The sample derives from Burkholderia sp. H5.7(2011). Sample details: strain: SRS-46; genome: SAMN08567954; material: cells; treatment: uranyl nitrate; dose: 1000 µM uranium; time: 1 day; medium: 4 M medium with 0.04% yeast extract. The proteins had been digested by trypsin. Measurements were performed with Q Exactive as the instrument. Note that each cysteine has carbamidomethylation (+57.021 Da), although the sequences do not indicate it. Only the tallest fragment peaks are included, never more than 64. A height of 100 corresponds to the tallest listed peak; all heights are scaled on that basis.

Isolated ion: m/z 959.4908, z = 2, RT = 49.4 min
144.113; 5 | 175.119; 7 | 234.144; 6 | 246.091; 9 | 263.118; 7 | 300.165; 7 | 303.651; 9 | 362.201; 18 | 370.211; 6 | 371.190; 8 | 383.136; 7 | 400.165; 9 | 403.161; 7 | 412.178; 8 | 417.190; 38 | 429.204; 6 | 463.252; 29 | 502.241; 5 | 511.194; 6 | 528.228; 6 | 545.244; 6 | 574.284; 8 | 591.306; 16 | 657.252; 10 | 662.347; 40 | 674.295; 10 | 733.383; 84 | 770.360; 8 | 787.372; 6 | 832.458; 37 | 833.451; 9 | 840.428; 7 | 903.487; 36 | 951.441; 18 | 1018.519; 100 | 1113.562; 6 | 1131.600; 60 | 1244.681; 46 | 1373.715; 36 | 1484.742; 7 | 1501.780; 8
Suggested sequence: MNK(carb)QELIDAVAAQTGASK (90%)
Modified residues: carbamylation on K3
Elemental formula: C79H136N24O29S
Monoisotopic mass: 1916.9626 Da
Cleavages seen: 14 of 17
Residues the ladder does not order: M1-N2, G15-A16, S17-K18
Peak labels: 234.144 -> y2+; 246.091 -> b2+; 300.165 -> internal K(carb)Q; 362.201 -> y4+; 370.211 -> internal VAAQ; 371.190 -> internal QEL; 400.165 -> b3-NH3+; 417.190 -> b3+; 463.252 -> y5+; 528.228 -> b4-NH3+; 545.244 -> b4+; 574.284 -> y6-NH3+; 591.306 -> y6+; 662.347 -> y7+; 674.295 -> b5+; 733.383 -> y8+; 770.360 -> b6-NH3+; 787.372 -> b6+; 832.458 -> y9+; 903.487 -> y10+; 1018.519 -> y11+; 1131.600 -> y12+; 1244.681 -> y13+; 1373.715 -> y14+; 1484.742 -> y15-NH3+; 1501.780 -> y15+